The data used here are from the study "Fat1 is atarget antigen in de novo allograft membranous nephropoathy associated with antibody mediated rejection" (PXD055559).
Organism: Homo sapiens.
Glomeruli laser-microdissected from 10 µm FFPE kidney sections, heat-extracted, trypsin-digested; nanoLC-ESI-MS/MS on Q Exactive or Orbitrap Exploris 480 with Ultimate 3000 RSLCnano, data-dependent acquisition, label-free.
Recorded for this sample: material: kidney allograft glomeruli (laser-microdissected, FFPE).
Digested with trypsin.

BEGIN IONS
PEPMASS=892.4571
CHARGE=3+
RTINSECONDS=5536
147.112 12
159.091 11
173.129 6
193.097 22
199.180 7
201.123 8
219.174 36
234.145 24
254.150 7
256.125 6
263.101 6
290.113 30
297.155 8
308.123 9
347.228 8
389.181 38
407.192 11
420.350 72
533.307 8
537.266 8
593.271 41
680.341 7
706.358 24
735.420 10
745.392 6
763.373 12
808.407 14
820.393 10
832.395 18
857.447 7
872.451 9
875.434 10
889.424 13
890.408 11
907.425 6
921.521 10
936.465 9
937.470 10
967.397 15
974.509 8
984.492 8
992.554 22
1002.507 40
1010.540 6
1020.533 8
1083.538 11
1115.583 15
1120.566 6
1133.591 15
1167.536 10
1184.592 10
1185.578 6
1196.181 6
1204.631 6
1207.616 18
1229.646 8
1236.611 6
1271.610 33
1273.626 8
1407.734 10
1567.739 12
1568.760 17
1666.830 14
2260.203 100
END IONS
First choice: (+57.02)-YSVWIGGSILASLSTFQQM(+15.99)WISK (confidence 75%); alternatively none of these (confidence 25%)
Explained peaks: y1 at 147.112, W immonium at 159.091, int SI-28 at 173.129, a1 at 193.097, int SI at 201.123, y2 at 234.145, b2-18 at 290.113, b2 at 308.123, y3 at 347.228, b3-18 at 389.181, b3 at 407.192, y4 at 533.307, b4 at 593.271, y5 at 680.341, b5 at 706.358, b6 at 763.373, y6 at 808.407, b7 at 820.393, b8-18 at 889.424, b8 at 907.425, y7 at 936.465, y7 isotope at 937.470, b9-18 at 1002.507, b9 at 1020.533, y8 at 1083.538, b10-18 at 1115.583, b10 at 1133.591, y9-17 at 1167.536, y9 at 1184.592, b11 at 1204.631, y10-64 at 1207.616, y10 at 1271.610